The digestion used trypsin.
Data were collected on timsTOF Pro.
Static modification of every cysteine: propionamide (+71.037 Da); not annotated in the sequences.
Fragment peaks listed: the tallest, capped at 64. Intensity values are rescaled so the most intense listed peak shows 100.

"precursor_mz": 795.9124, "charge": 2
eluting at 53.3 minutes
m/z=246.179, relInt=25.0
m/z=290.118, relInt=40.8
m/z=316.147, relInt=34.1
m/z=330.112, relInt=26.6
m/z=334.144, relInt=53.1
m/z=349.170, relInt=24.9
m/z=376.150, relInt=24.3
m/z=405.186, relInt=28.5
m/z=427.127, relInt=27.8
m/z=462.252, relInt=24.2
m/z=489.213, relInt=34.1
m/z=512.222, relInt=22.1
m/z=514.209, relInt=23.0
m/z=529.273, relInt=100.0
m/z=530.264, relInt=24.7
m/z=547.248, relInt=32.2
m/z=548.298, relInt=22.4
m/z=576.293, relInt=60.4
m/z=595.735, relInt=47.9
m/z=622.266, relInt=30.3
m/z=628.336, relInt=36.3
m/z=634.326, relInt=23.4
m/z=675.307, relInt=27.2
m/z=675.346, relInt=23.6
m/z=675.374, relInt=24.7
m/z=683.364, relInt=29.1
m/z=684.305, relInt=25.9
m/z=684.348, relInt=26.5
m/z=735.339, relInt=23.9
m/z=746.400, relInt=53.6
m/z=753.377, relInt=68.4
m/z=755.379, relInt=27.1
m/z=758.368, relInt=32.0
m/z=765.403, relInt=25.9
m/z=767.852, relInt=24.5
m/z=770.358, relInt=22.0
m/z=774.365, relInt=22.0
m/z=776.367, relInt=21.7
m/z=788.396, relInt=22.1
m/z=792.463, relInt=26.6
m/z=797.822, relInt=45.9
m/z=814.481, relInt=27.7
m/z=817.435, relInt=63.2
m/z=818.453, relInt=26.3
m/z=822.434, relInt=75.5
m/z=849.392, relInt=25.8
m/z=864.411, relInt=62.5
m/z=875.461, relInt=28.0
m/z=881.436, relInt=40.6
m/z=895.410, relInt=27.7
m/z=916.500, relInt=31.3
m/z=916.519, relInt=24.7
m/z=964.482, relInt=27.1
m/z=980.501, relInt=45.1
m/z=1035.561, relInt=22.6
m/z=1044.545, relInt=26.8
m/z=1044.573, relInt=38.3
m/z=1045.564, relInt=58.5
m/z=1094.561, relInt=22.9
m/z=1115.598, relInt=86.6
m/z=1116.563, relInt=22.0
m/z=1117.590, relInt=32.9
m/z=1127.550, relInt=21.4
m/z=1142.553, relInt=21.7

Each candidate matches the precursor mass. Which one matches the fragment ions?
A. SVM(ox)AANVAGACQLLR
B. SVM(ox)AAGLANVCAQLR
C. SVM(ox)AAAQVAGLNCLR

C: SVM(ox)AAAQVAGLNCLR.

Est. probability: 99%
Matched peaks:
290.118: internal M(ox)AA
334.144: b3
405.186: b4
462.252: y3
547.248: b6
576.293: y4
675.307: b7
746.400: y6
817.435: y7
916.500: y8
1044.573: y9
1115.598: y10